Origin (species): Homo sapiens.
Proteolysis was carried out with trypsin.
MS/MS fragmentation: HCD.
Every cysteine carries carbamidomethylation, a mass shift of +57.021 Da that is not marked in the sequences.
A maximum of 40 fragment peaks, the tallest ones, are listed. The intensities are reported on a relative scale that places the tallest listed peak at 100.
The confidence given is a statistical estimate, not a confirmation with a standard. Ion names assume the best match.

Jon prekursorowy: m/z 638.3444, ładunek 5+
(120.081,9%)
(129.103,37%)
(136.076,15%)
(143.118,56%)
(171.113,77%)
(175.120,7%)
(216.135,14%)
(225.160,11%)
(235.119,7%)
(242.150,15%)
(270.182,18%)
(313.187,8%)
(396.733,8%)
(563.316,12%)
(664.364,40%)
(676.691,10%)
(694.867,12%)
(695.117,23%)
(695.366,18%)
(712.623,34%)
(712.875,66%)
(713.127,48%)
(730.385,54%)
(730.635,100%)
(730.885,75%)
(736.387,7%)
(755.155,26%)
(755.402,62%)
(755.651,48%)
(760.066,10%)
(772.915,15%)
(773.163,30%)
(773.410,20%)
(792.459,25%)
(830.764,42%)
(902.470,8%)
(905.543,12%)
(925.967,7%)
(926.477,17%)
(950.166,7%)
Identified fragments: y1 +R at 175.120 | y5 at 563.316 | y6 +T at 664.364 | y7 +K at 792.459 | y7++ at 396.733 | y8 +I at 905.543 | y17+++ at 676.691 | y21+++ at 830.764 | y23+++ +SK at 902.470 | b2 +VA at 171.113 | b3 +V at 270.182 | a2 at 143.118 | int AVA at 242.150 | int SKP at 313.187 | F immonium at 120.081 | Y immonium at 136.076
Potential peptides:
* VAVAAASKPHVEIRQDGDQFYIKTSTTVR (0.90)
Modified residues: none | Elemental formula: C140H227N41O44 | Calculated monoisotopic mass: 3186.6786 Da | Precursor mass error: +2.2 ppm | Cleavages seen: 10 of 28 | Taxon: Homo sapiens | Precursor neutral mass: 3186.686 Da